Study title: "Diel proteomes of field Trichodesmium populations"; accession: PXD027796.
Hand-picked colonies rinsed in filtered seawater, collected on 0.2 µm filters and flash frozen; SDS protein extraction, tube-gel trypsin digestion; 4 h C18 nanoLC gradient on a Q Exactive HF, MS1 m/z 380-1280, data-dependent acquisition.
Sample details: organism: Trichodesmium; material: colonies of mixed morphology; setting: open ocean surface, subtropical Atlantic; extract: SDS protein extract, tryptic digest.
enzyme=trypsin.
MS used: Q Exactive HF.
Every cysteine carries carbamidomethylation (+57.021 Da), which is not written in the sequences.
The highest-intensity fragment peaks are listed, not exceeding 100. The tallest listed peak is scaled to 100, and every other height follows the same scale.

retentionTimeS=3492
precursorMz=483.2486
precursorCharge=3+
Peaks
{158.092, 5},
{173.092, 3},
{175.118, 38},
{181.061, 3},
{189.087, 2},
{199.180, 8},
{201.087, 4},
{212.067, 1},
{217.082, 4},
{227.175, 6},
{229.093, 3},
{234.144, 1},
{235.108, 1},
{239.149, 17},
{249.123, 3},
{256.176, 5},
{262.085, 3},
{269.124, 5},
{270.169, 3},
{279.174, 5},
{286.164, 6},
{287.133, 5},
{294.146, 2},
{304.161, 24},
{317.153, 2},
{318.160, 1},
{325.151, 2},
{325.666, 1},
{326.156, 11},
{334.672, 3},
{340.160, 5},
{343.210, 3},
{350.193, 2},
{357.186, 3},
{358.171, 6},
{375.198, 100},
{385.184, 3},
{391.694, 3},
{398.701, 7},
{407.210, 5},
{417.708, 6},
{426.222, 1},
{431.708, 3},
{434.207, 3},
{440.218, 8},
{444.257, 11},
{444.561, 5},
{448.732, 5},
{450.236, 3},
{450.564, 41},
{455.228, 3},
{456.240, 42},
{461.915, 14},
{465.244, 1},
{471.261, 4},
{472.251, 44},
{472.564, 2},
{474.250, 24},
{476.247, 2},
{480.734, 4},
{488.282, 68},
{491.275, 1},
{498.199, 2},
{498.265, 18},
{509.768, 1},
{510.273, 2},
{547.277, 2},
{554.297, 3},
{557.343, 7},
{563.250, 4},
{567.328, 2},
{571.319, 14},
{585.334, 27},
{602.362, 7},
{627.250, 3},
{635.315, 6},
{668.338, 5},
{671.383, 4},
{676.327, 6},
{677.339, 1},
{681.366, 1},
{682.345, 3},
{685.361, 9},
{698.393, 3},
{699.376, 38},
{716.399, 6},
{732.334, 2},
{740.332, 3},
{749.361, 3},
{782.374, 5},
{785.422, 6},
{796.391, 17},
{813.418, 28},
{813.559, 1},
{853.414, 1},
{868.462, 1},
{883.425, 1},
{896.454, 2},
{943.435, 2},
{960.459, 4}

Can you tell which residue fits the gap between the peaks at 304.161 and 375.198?
The gap is 71.037, which matches alanine (A), residue mass 71.037.

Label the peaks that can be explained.
175.118 -> y1 +R; 304.161 -> y2 +E; 375.198 -> y3 +A; 488.282 -> y4 +L; 635.315 -> y5 +M[Oxidation]; 318.160 -> y5(2+); 749.361 -> y6 +N; 256.176 -> b2 +VR; 343.210 -> b3 +S; 472.251 -> b4 +E; 585.334 -> b5 +L; 699.376 -> b6 +N; 350.193 -> b6(2+); 813.418 -> b7 +N; 407.210 -> b7(2+); 960.459 -> b8 +M[Oxidation]; 480.734 -> b8(2+); 158.092 -> y1-NH3; 287.133 -> y2-NH3; 357.186 -> y3-H2O; 358.171 -> y3-NH3; 571.319 -> y5-CH4SO; 286.164 -> y5-CH4SO(2+); 685.361 -> y6-CH4SO; 732.334 -> y6-NH3; 239.149 -> b2-NH3; 455.228 -> b4-NH3; 567.328 -> b5-H2O; 681.366 -> b6-H2O; 682.345 -> b6-NH3; 796.391 -> b7-NH3; 398.701 -> b7-NH3(2+); 896.454 -> b8-CH4SO; 943.435 -> b8-NH3; 444.257 -> a4; 557.343 -> a5; 671.383 -> a6; 785.422 -> a7; 461.915 -> precursor-CH4SO(3+); 173.092 -> int. AE-CO; 189.087 -> int. SE-CO; 201.087 -> int. AE; 217.082 -> int. SE; 229.093 -> int. NN; 262.085 -> int. NM[Oxidation]

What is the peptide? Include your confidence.
VRSELNNM[Oxidation]LAER
Estimated probability: 99%

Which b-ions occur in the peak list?
b2, b3, b4, b5, b6, b7 and b8.